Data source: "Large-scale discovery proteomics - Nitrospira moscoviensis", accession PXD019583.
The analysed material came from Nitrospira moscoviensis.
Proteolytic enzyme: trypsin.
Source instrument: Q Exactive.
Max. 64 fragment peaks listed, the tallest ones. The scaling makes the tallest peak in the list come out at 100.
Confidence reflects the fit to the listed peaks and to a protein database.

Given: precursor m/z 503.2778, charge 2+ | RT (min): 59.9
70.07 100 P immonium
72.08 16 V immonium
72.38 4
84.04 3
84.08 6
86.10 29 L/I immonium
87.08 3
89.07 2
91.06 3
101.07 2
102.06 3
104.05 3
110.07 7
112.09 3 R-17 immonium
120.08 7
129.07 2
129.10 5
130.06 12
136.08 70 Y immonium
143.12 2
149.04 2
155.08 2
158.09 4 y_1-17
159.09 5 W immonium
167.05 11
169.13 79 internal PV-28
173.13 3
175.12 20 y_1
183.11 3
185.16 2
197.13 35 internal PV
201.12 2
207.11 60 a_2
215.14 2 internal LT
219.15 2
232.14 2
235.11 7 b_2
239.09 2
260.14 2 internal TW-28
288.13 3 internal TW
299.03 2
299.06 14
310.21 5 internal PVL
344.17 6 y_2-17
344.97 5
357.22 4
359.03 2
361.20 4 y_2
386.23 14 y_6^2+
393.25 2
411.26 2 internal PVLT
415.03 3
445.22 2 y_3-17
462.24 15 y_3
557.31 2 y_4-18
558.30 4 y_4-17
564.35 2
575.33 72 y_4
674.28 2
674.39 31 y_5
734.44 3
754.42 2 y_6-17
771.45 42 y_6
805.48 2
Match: AYPVLTWR (confidence 99%)
Modifications: none; Elemental formula: C49H72N12O11; Calculated monoisotopic mass: 1004.5444 Da; Error: -3.3 ppm; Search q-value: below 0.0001; Organism: Nitrospira moscoviensis; Measured neutral mass: 1004.541 Da